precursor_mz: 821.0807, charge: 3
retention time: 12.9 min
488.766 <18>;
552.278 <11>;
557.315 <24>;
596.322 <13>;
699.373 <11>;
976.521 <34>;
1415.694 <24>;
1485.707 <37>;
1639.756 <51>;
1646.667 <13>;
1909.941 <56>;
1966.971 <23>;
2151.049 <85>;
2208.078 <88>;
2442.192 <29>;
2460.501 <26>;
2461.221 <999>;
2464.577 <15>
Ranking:
- GPVGPSGPPGKDGTSGHP[Oxidation]GPIGPP[Oxidation]GPR (less likely)
Measured neutral mass: 2460.220 Da
Peak identities: y10++ (488.766), b7+ (552.278), y6+ (596.322), y10+ (976.521), y15+ (1415.694), b17+ (1485.707), y20+ (1909.941), y21+ (1966.971), y23+ (2151.049), y24+ (2208.078), prec+ (2461.221)

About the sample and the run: Sample from Homo sapiens. The sample was digested using trypsin. Recorded on maXis.